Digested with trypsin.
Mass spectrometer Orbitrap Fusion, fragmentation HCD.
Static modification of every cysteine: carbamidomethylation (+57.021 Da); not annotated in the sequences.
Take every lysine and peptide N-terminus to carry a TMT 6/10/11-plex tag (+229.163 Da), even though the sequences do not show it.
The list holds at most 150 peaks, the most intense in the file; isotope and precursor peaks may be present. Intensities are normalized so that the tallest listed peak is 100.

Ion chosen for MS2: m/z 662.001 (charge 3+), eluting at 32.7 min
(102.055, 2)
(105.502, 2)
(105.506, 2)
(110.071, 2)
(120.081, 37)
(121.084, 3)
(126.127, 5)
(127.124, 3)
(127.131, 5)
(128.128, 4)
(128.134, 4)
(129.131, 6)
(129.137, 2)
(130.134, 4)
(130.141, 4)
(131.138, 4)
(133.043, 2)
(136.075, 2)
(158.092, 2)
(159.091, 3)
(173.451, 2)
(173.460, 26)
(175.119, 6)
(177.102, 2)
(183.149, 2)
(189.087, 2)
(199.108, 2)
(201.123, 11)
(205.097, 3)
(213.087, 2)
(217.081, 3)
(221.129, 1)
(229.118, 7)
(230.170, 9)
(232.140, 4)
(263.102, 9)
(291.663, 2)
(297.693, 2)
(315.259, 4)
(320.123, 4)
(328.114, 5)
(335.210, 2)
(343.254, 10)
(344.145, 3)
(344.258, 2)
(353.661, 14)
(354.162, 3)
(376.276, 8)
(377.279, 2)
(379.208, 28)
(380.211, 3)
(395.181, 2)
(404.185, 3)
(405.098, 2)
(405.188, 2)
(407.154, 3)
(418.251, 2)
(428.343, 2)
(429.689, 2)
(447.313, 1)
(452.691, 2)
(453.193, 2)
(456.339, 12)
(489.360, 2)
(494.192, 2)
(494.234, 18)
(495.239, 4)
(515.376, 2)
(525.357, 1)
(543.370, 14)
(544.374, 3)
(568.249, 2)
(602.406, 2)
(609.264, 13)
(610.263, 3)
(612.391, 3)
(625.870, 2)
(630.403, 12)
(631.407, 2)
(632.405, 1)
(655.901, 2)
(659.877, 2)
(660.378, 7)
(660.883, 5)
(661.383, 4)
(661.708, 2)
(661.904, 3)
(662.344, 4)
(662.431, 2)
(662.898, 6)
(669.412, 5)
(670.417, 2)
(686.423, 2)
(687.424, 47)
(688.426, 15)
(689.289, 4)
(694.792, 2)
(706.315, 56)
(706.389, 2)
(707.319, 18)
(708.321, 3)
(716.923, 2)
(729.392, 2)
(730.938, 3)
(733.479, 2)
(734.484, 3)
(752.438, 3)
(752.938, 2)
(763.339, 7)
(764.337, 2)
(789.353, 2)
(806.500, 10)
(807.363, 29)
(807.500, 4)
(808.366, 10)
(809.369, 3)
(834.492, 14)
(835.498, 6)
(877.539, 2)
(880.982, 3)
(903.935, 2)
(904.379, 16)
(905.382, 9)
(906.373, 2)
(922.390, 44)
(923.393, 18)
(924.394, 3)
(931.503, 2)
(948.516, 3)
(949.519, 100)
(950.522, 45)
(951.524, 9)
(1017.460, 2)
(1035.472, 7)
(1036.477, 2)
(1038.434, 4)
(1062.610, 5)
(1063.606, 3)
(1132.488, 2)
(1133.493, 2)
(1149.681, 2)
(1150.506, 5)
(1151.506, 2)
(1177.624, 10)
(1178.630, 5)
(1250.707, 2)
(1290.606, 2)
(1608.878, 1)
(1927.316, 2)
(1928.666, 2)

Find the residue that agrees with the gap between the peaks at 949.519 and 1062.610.
With a residue mass of 113.084, leucine or isoleucine (L/I) matches the gap of 113.091.

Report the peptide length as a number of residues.
16 residues.

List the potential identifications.
LLSSGFDIDTPDDFGR
Assignment confidence: 0.99

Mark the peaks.
120.081: Imm-F, 121.084: Imm-F isotope, 126.127: tag reporter, 127.124: tag reporter, 127.131: tag reporter, 128.128: tag reporter, 128.134: tag reporter, 129.131: tag reporter, 129.137: tag reporter, 130.134: tag reporter, 130.141: tag reporter, 131.138: tag reporter, 158.092: y1-NH3, 175.119: y1, 177.102: internal GF-CO, 189.087: internal DT-CO, 199.108: internal TP, 201.123: internal LS, 205.097: internal GF, 213.087: internal PD, 217.081: internal DT, 229.118: internal DI, 230.170: whole tag, 232.140: y2, 263.102: internal FD, 315.259: a1, 320.123: internal GFD, 328.114: internal PDD, 343.254: b1, 344.145: internal DID, 344.258: b1 isotope, 353.661: y6++, 354.162: y6++ isotope, 379.208: y3, 380.211: y3 isotope, 395.181: y7-H2O++, 404.185: y7++, 407.154: internal SGFD, 428.343: a2, 452.691: y8-H2O++, 453.193: y8-H2O++ isotope, 456.339: b2, 494.234: y4, 495.239: y4 isotope, 515.376: a3, 525.357: b3-H2O, 543.370: b3, 544.374: b3 isotope, 602.406: a4, 609.264: y5, 610.263: y5 isotope, 612.391: b4-H2O, 630.403: b4, 631.407: b4 isotope, 632.405: b4 2nd isotope, 669.412: b5-H2O, 670.417: b5-H2O isotope, 687.424: b5, 688.426: b5 isotope, 689.289: y6-NH3, 706.315: y6, 707.319: y6 isotope, 708.321: y6 2nd isotope, 789.353: y7-H2O, 806.500: a6, 807.363: y7, 807.500: a6 isotope, 808.366: y7 isotope, 809.369: y7 2nd isotope, 834.492: b6, 835.498: b6 isotope, 904.379: y8-H2O, 905.382: y8-H2O isotope, 922.390: y8, 923.393: y8 isotope, 924.394: y8 2nd isotope, 931.503: b7-H2O, 949.519: b7, 950.522: b7 isotope, 951.524: b7 2nd isotope, 1017.460: y9-H2O, 1035.472: y9, 1036.477: y9 isotope, 1062.610: b8, 1063.606: b8 isotope, 1132.488: y10-H2O, 1133.493: y10-H2O isotope, 1150.506: y10, 1151.506: y10 isotope, 1177.624: b9, 1178.630: b9 isotope

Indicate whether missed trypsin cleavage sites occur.
No.

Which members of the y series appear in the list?
y1, y2, y3, y4, y5, y6, y7, y8, y9 and y10.

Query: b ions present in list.
b1, b2, b3, b4, b5, b6, b7, b8 and b9.